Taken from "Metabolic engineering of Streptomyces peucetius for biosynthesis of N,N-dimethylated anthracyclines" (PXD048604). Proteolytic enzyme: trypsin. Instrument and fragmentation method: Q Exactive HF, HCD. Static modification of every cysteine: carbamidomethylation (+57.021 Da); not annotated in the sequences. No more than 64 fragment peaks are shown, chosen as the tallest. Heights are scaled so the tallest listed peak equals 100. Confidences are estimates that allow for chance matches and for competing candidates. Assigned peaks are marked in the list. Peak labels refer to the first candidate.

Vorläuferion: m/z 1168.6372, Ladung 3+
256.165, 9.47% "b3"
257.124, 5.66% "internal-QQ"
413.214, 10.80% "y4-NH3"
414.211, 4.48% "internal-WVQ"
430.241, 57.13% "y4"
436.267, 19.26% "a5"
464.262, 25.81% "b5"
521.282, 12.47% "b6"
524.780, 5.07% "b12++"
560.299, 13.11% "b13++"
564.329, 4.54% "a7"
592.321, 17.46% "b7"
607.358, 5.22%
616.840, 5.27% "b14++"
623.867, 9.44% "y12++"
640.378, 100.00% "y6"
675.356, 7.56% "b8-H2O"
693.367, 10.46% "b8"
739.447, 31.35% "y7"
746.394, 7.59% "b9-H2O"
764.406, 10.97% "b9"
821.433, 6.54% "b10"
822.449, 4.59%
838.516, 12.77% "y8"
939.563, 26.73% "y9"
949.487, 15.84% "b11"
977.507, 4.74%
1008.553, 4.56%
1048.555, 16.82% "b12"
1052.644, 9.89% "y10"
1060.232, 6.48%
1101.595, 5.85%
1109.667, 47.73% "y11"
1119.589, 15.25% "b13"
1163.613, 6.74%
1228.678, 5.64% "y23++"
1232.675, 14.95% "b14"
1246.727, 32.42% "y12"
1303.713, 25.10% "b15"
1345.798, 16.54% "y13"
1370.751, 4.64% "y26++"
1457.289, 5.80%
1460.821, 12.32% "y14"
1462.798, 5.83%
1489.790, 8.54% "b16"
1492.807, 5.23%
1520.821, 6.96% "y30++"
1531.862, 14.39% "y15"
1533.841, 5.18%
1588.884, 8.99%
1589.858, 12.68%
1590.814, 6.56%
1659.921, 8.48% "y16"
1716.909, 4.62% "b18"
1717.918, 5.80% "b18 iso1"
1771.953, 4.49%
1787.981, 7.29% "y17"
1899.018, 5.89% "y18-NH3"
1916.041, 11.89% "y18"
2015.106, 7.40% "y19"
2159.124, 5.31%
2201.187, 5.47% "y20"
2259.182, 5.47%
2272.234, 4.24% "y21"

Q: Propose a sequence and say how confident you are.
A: IAAAHGATAGQVALAWVQQQADVHGLTVVPIPGTR
Match confidence: firm, 99%

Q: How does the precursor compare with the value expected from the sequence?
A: The deviation from the calculated m/z of 1168.6338 is +2.9 ppm.

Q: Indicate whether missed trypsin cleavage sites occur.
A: No missed sites.